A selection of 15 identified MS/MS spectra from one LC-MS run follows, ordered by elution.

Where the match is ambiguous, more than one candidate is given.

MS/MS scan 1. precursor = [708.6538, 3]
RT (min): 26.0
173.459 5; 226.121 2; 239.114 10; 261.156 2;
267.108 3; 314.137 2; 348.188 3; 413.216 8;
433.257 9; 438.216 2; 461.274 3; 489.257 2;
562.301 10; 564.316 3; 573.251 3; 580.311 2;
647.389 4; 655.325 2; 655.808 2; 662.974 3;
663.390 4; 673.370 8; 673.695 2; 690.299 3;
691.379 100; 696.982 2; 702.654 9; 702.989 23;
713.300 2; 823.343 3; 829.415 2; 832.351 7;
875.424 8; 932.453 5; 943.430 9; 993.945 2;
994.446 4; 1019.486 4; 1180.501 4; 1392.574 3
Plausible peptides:
* HTHIDKPDC[+58.0055]SGPAMDISNK - probable
Species: Mus musculus
What each peak is:
m/z 261.16: y2
m/z 348.19: y3
m/z 461.27: y4
m/z 875.42: y8
m/z 438.22: y8++
m/z 932.45: y9
m/z 1019.49: y10
m/z 1180.50: y11
m/z 1392.57: y13
m/z 943.43: y17++
m/z 993.95: y18++
m/z 662.97: y18+++
m/z 239.11: b2
m/z 489.26: b4
m/z 832.35: b15++
m/z 690.30: y6-NH3
m/z 823.34: b15-H2O++
m/z 702.65: precursor-H2O+++
m/z 702.99: precursor-NH3+++
m/z 226.12: GPA internal
m/z 994.45: y18++ iso1

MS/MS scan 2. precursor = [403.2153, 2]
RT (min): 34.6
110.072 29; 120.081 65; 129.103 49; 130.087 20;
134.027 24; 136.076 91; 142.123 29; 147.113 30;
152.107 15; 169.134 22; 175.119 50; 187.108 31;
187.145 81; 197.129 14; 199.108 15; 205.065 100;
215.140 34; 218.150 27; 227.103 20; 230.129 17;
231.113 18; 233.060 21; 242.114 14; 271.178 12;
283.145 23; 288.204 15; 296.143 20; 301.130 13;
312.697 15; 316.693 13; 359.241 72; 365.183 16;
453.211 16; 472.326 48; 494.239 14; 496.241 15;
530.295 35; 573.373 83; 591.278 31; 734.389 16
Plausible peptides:
* AC[+58.0055]TIAIR - probable
What each peak is:
m/z 175.12: y1
m/z 288.20: y2
m/z 359.24: y3
m/z 472.33: y4
m/z 573.37: y5
m/z 734.39: y6
m/z 233.06: b2
m/z 271.18: y2-NH3
m/z 205.07: a2

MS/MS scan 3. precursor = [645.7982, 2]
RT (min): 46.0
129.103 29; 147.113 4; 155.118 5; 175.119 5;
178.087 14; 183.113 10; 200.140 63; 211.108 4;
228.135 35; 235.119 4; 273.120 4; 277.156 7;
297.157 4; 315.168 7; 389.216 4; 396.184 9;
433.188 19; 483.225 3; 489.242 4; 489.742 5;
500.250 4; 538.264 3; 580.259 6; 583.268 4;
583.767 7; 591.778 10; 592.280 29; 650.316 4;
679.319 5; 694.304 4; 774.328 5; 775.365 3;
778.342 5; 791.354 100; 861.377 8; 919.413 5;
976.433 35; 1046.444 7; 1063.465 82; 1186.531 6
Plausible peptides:
* NLSGQPNFPC[+58.0055]R - probable
Species: Mus musculus
What each peak is:
m/z 175.12: y1
m/z 433.19: y3
m/z 580.26: y4
m/z 694.30: y5
m/z 791.35: y6
m/z 396.18: y6++
m/z 919.41: y7
m/z 976.43: y8
m/z 1063.47: y9
m/z 228.14: b2
m/z 315.17: b3
m/z 500.25: b5
m/z 774.33: y6-NH3
m/z 1046.44: y9-NH3
m/z 211.11: b2-NH3
m/z 297.16: b3-H2O
m/z 483.23: b5-NH3
m/z 200.14: a2
m/z 273.12: SGQ internal

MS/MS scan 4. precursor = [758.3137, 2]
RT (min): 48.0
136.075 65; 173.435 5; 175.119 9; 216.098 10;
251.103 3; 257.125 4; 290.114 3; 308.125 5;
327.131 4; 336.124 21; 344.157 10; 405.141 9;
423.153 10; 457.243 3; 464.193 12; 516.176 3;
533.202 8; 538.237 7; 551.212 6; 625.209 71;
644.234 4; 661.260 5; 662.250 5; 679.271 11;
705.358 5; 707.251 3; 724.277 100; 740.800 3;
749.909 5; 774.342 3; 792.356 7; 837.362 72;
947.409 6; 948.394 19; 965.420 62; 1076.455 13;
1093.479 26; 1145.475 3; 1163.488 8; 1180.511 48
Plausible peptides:
* DGYSQQIVC[+58.0055]QC[+58.0055]R - probable
Species: Mus musculus
What each peak is:
m/z 175.12: y1
m/z 464.19: y3
m/z 625.21: y4
m/z 724.28: y5
m/z 837.36: y6
m/z 965.42: y7
m/z 1093.48: y8
m/z 336.12: b3
m/z 423.15: b4
m/z 551.21: b5
m/z 679.27: b6
m/z 792.36: b7
m/z 707.25: y5-NH3
m/z 948.39: y7-NH3
m/z 1076.46: y8-NH3
m/z 405.14: b4-H2O
m/z 533.20: b5-H2O
m/z 661.26: b6-H2O
m/z 662.25: b6-NH3
m/z 774.34: b7-H2O
m/z 308.13: a3
m/z 216.10: SQ internal
m/z 251.10: YS internal
m/z 257.13: QQ internal
m/z 344.16: SQQ internal
m/z 457.24: SQQI internal
m/z 136.08: imm. Y

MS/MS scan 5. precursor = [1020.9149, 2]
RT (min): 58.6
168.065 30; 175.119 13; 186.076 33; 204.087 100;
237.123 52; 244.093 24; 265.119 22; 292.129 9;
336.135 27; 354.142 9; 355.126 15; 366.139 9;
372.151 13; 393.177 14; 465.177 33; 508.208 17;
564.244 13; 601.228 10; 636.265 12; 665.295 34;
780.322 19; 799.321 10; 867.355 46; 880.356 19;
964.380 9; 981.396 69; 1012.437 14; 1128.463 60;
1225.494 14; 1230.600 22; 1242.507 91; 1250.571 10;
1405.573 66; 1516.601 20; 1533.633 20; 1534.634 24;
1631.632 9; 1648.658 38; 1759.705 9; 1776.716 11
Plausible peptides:
* TYQDQYNFNSDTVEC[+58.0055]R - probable
Species: Mus musculus
What each peak is:
m/z 175.12: y1
m/z 336.14: y2
m/z 465.18: y3
m/z 564.24: y4
m/z 665.30: y5
m/z 780.32: y6
m/z 867.36: y7
m/z 981.40: y8
m/z 1128.46: y9
m/z 1242.51: y10
m/z 1405.57: y11
m/z 1533.63: y12
m/z 1648.66: y13
m/z 1776.72: y14
m/z 265.12: b2
m/z 393.18: b3
m/z 508.21: b4
m/z 636.27: b5
m/z 799.32: b6
m/z 1516.60: y12-NH3
m/z 1631.63: y13-NH3
m/z 1759.71: y14-NH3
m/z 880.36: y14-NH3++
m/z 237.12: a2
m/z 244.09: QD internal
m/z 292.13: YQ internal
m/z 372.15: QDQ internal
m/z 1534.63: y12 iso1

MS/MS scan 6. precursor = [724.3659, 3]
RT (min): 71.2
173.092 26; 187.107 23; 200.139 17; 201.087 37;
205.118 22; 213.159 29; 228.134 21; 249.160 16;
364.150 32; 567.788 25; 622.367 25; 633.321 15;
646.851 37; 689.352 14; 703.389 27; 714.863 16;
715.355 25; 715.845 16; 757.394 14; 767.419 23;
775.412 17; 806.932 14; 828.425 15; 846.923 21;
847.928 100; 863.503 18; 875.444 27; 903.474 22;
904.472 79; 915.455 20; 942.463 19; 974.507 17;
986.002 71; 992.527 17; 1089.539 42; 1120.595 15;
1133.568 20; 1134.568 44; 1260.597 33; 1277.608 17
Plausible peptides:
* AEYLC[+58.0055]QIGDKEGALTAFRK - probable
Species: Mus musculus
What each peak is:
m/z 622.37: y5
m/z 863.50: y8
m/z 646.85: y12++
m/z 703.39: y13++
m/z 767.42: y14++
m/z 847.93: y15++
m/z 904.47: y16++
m/z 986.00: y17++
m/z 201.09: b2
m/z 364.15: b3
m/z 173.09: a2

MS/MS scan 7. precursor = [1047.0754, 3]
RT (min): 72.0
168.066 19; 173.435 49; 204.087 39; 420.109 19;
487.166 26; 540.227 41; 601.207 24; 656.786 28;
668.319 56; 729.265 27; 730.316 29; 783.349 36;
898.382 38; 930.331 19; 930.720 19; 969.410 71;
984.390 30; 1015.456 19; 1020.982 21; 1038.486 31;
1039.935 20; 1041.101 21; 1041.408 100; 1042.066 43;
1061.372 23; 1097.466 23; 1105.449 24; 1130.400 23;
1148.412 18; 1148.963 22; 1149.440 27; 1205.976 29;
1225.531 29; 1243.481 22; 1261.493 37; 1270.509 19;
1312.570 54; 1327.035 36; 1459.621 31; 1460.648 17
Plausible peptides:
* STC[+58.0055]HNQNSMSIC[+58.0055]EEFSQQADDKGC[+58.0055]FR - probable
Species: Mus musculus
What each peak is:
m/z 540.23: y4
m/z 668.32: y5
m/z 783.35: y6
m/z 898.38: y7
m/z 969.41: y8
m/z 1097.47: y9
m/z 1225.53: y10
m/z 1312.57: y11
m/z 656.79: y11++
m/z 1459.62: y12
m/z 730.32: y12++
m/z 1039.94: y17++
m/z 1105.45: y18++
m/z 1148.96: y19++
m/z 1205.98: y20++
m/z 1327.04: y22++
m/z 930.72: y23+++
m/z 984.39: y24+++
m/z 487.17: b4
m/z 601.21: b5
m/z 729.27: b6
m/z 930.33: b8
m/z 1061.37: b9
m/z 1148.41: b10
m/z 1261.49: b11
m/z 1130.40: b10-H2O
m/z 1243.48: b11-H2O
m/z 1041.41: precursor-NH3+++
m/z 420.11: C[+58.0055]EE internal
m/z 1460.65: y12 iso1

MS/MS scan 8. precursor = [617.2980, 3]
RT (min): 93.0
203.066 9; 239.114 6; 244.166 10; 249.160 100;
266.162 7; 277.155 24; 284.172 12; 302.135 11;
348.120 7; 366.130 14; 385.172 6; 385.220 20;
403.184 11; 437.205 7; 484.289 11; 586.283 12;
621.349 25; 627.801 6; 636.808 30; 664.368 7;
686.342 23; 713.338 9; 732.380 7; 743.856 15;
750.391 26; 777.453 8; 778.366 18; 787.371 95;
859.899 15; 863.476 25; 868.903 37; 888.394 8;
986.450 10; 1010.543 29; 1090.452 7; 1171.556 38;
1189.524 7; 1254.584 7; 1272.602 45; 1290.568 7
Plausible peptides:
* IYSDVTC[+58.0055]FLEHVTHK - probable
Species: Mus musculus
What each peak is:
m/z 284.17: y2
m/z 385.22: y3
m/z 484.29: y4
m/z 621.35: y5
m/z 750.39: y6
m/z 863.48: y7
m/z 1010.54: y8
m/z 1171.56: y9
m/z 586.28: y9++
m/z 1272.60: y10
m/z 636.81: y10++
m/z 686.34: y11++
m/z 743.86: y12++
m/z 787.37: y13++
m/z 868.90: y14++
m/z 277.16: b2
m/z 266.16: y2-H2O
m/z 732.38: y6-H2O
m/z 627.80: y10-H2O++
m/z 778.37: y13-H2O++
m/z 859.90: y14-H2O++
m/z 249.16: a2
m/z 203.07: SD internal
m/z 239.11: TH internal
m/z 302.14: SDV internal
m/z 348.12: YSD-H2O internal
m/z 366.13: YSD internal
m/z 403.18: SDVT internal

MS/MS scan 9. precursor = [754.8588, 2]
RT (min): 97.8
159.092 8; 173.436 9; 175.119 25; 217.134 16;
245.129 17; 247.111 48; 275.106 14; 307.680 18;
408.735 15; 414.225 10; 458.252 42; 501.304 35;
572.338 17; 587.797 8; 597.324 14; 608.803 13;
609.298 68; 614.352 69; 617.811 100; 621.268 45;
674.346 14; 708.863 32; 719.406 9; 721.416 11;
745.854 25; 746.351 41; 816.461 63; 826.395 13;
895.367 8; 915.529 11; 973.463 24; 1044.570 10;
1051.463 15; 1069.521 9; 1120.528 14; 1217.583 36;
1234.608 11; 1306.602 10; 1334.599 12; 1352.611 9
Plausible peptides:
* C[+58.0055]LPFFNDRPWR - probable
Species: Mus musculus
What each peak is:
m/z 175.12: y1
m/z 458.25: y3
m/z 614.35: y4
m/z 1234.61: y9
m/z 617.81: y9++
m/z 674.35: y10++
m/z 275.11: b2
m/z 895.37: b7
m/z 1051.46: b8
m/z 1334.60: b10
m/z 597.32: y4-NH3
m/z 826.40: y6-NH3
m/z 973.46: y7-NH3
m/z 1120.53: y8-NH3
m/z 1217.58: y9-NH3
m/z 608.80: y9-H2O++
m/z 609.30: y9-NH3++
m/z 247.11: a2
m/z 1306.60: a10
m/z 745.85: precursor-H2O++
m/z 746.35: precursor-NH3++
m/z 217.13: PF-CO internal
m/z 245.13: PF internal
m/z 621.27: PFFND internal
m/z 159.09: imm. W

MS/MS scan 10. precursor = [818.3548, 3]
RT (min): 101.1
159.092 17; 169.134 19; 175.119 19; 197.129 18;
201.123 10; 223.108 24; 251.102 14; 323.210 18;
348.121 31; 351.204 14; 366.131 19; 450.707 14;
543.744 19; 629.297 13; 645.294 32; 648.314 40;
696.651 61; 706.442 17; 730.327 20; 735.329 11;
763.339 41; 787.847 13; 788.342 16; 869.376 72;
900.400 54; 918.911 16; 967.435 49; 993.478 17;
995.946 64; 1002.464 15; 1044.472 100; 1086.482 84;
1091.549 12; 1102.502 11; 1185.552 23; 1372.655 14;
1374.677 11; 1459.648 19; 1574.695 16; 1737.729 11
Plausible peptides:
* YSDPGPVYDC[+58.0055]LVWHDGETWR - probable
What each peak is:
m/z 175.12: y1
m/z 648.31: y5
m/z 763.34: y6
m/z 900.40: y7
m/z 450.71: y7++
m/z 1086.48: y8
m/z 543.74: y8++
m/z 1185.55: y9
m/z 1459.65: y11
m/z 730.33: y11++
m/z 787.85: y12++
m/z 1737.73: y13
m/z 869.38: y13++
m/z 918.91: y14++
m/z 967.44: y15++
m/z 995.95: y16++
m/z 1044.47: y17++
m/z 696.65: y17+++
m/z 251.10: b2
m/z 366.13: b3
m/z 348.12: b3-H2O
m/z 223.11: a2
m/z 169.13: PV-CO internal
m/z 197.13: PV internal
m/z 351.20: PGPV internal
m/z 629.30: PGPVYD internal
m/z 159.09: imm. W
m/z 788.34: y12++ iso1

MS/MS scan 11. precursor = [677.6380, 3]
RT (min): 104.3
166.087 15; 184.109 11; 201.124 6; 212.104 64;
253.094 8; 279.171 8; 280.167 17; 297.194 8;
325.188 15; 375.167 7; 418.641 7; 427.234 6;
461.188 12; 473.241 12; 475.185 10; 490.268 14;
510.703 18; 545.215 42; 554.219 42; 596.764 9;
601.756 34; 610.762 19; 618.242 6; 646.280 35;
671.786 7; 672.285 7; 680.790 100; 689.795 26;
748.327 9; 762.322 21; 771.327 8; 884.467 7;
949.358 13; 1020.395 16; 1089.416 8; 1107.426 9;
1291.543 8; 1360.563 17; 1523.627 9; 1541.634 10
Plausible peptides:
* DHNNHC[+58.0055]GIASLASYPNIF - probable
Species: Mus musculus
What each peak is:
m/z 166.09: y1
m/z 279.17: y2
m/z 490.27: y4
m/z 253.09: b2
m/z 618.24: b5
m/z 418.64: b7++
m/z 949.36: b8
m/z 475.19: b8++
m/z 1020.40: b9
m/z 510.70: b9++
m/z 1107.43: b10
m/z 554.22: b10++
m/z 610.76: b11++
m/z 1291.54: b12
m/z 646.28: b12++
m/z 689.80: b13++
m/z 771.33: b14++
m/z 473.24: y4-NH3
m/z 1089.42: b10-H2O
m/z 545.22: b10-H2O++
m/z 601.76: b11-H2O++
m/z 1360.56: b13-H2O
m/z 680.79: b13-H2O++
m/z 1523.63: b14-H2O
m/z 762.32: b14-H2O++
m/z 184.11: PN-CO internal
m/z 201.12: SL internal
m/z 212.10: PN internal
m/z 325.19: PNI internal
m/z 375.17: YPN internal

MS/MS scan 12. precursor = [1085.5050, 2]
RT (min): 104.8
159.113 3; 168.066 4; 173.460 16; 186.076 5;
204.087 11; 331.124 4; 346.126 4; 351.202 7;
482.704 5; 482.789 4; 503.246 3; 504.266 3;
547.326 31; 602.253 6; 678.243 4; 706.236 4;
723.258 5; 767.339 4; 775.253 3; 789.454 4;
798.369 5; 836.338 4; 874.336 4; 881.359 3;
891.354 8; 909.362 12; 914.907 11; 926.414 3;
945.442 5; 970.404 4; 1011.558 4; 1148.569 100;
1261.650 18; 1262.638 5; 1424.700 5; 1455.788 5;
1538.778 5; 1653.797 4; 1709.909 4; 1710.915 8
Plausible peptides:
* SVSDQDNYIPC[+58.0055]TLEPVFGK - probable
Species: Mus musculus
What each peak is:
m/z 351.20: y3
m/z 547.33: y5
m/z 789.45: y7
m/z 1148.57: y10
m/z 1261.65: y11
m/z 1424.70: y12
m/z 1538.78: y13
m/z 1653.80: y14
m/z 909.36: b8
m/z 891.35: b8-H2O
m/z 159.11: a2
m/z 881.36: a8
m/z 331.12: SDQ internal
m/z 602.25: PC[+58.0055]TLE internal
m/z 1262.64: y11 iso1

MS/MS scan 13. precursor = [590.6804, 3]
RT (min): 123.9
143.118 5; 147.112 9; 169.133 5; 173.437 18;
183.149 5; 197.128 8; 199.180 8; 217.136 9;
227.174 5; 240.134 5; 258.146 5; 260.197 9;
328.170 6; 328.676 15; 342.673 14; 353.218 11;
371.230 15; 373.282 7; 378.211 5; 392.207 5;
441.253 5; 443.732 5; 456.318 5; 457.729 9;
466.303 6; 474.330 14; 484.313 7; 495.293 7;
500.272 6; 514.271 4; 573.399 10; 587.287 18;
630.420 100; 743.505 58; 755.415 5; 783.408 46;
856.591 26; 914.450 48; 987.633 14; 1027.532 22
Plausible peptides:
* SC[+58.0055]KPIPVMLLGVTLLK - probable
Species: Mus musculus
What each peak is:
m/z 147.11: y1
m/z 260.20: y2
m/z 373.28: y3
m/z 474.33: y4
m/z 573.40: y5
m/z 630.42: y6
m/z 743.51: y7
m/z 856.59: y8
m/z 987.63: y9
m/z 587.29: b5
m/z 342.67: b6++
m/z 783.41: b7
m/z 392.21: b7++
m/z 914.45: b8
m/z 457.73: b8++
m/z 1027.53: b9
m/z 514.27: b9++
m/z 456.32: y4-H2O
m/z 755.42: a7
m/z 169.13: PV-CO internal
m/z 197.13: PV internal
m/z 199.18: LL-CO internal
m/z 227.17: LL internal
m/z 240.13: GVT-H2O internal
m/z 258.15: GVT internal
m/z 328.17: PVM internal
m/z 371.23: LGVT internal
m/z 441.25: IPVM internal

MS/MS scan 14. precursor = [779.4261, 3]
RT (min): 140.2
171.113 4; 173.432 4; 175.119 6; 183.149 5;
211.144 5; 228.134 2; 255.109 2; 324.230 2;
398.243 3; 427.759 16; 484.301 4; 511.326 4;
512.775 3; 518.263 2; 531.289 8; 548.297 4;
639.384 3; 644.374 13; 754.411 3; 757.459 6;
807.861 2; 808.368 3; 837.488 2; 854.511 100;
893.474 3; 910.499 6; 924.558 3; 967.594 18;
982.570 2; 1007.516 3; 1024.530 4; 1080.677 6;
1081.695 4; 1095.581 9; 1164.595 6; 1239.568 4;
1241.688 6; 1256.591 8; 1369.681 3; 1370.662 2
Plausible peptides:
* AVLNLQDGVNAC[+58.0055]ILPLLQIDR - probable
Species: Mus musculus
What each peak is:
m/z 175.12: y1
m/z 531.29: y4
m/z 644.37: y5
m/z 757.46: y6
m/z 854.51: y7
m/z 427.76: y7++
m/z 967.59: y8
m/z 484.30: y8++
m/z 1080.68: y9
m/z 1241.69: y10
m/z 171.11: b2
m/z 398.24: b4
m/z 511.33: b5
m/z 639.38: b6
m/z 754.41: b7
m/z 910.50: b9
m/z 1095.58: b11
m/z 1256.59: b12
m/z 1369.68: b13
m/z 837.49: y7-NH3
m/z 893.47: b9-NH3
m/z 1007.52: b10-NH3
m/z 1239.57: b12-NH3
m/z 183.15: LP-CO internal
m/z 211.14: LP internal
m/z 228.13: LN internal
m/z 324.23: ILP internal
m/z 1081.70: y9 iso1

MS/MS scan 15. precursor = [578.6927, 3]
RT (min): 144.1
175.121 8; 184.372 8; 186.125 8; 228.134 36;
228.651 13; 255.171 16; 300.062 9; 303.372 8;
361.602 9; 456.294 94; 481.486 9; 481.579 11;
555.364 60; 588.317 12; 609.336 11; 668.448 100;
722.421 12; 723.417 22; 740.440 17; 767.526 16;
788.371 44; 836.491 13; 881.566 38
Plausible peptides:
* LNLANTLINVIVPLAR - secure
Calculated monoisotopic mass: 1733.0563 Da
Species: Mus musculus
Order not fixed by the main ion series: L1-N2, L3-L7, P13-A15
What each peak is:
m/z 175.12: y1
m/z 456.29: y4
m/z 228.65: y4++
m/z 555.36: y5
m/z 668.45: y6
m/z 767.53: y7
m/z 881.57: y8
m/z 228.13: b2
m/z 740.44: b7
m/z 609.34: b6-H2O
m/z 722.42: b7-H2O
m/z 723.42: b7-NH3
m/z 836.49: b8-NH3

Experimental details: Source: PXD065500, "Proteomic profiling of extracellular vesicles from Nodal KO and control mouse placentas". The specimen is from Mus musculus. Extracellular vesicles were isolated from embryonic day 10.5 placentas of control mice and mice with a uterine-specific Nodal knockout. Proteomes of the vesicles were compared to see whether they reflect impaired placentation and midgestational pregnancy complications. Conditions of this sample: material: placental extracellular vesicles; time: embryonic day 10.5; extract: size exclusion chromatography EVs, gel band. Proteolytic enzyme: trypsin. The instrument in this experiment was Orbitrap Fusion.